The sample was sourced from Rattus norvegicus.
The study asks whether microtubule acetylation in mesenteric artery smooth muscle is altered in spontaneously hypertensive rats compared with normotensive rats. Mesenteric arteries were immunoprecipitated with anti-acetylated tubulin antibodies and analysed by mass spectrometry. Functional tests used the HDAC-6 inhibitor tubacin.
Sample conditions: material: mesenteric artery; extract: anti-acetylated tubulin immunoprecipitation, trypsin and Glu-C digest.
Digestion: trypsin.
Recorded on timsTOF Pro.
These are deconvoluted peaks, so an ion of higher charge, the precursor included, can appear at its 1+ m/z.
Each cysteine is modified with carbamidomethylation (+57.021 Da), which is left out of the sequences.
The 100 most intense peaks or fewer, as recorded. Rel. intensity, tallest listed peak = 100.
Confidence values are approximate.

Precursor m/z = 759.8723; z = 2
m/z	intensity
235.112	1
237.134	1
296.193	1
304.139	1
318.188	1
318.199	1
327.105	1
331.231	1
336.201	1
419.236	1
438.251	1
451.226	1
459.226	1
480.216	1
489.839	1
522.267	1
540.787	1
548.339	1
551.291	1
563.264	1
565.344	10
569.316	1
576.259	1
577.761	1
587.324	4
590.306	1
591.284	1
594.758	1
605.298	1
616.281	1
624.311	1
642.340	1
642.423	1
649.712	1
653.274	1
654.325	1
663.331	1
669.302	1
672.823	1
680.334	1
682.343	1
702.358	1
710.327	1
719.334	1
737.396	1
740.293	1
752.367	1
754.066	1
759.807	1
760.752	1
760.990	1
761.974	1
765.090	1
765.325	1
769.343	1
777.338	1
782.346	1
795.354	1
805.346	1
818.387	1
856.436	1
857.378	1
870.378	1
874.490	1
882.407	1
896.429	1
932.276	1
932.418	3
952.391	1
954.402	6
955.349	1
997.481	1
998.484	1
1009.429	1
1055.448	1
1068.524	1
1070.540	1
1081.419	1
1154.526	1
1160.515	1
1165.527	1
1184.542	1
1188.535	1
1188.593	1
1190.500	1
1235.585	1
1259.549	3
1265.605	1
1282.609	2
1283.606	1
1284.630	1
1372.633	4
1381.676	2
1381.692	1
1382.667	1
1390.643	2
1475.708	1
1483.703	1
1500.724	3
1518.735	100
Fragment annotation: b2 at 237.134; b3-H2O at 318.188; y3 at 331.231; b3 at 336.201; b4 at 451.226; b5 at 522.267; y5 at 565.344; b11²⁺ at 594.758; b6-H2O at 605.298; y13-H2O²⁺ at 682.343; y6 at 702.358; y8 at 896.429; b9 at 954.402; y9 at 997.481; y9+i at 998.484; y10 at 1068.524; y11-H2O at 1165.527; b12 at 1259.549; y12 at 1282.609; y12+i at 1283.606; b13 at 1372.633; y13 at 1381.676; y13+i at 1382.667; prec at 1518.735
Interpretation: HVVDATHGDPHALK with a sodium ion in place of a proton (+21.982 Da); the site is not settled (weak, 40%) or something unlisted (weak, 60%)
Observed mass: 1517.730 Da